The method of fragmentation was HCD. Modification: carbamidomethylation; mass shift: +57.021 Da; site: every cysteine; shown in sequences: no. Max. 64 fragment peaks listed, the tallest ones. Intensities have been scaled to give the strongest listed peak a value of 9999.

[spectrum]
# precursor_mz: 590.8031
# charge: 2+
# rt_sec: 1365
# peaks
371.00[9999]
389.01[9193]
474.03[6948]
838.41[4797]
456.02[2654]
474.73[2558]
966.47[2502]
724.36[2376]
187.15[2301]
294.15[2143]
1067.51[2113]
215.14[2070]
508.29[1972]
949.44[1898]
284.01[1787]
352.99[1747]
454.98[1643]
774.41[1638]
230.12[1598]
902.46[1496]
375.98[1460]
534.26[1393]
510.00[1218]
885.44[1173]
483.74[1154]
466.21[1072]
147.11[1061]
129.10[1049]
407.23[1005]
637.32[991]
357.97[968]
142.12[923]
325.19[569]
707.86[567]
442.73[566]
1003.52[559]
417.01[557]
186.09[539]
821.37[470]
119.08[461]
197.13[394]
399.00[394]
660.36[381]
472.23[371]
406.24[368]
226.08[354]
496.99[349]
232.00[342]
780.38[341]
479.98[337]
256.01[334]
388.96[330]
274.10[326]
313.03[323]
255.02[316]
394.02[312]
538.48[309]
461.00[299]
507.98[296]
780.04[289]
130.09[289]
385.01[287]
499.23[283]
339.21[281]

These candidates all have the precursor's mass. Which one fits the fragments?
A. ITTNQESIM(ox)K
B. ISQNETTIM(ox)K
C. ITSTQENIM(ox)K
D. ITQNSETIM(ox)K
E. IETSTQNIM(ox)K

D fits best.

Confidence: confident, 99%
Peak labels:
147.11: y1 +K
294.15: y2 +M(ox)
407.23: y3 +I
508.29: y4 +T
637.32: y5 +E
724.36: y6 +S
838.41: y7 +N
966.47: y8 +Q
483.74: y8 2+
1067.51: y9 +T
534.26: y9 2+
215.14: b2 +IT
129.10: y1-H2O
130.09: y1-NH3
660.36: y6-CH4SO
774.41: y7-CH4SO
821.37: y7-NH3
902.46: y8-CH4SO
949.44: y8-NH3
474.73: y8-H2O 2+
1003.52: y9-CH4SO
197.13: b2-H2O
325.19: b3-H2O
187.15: a2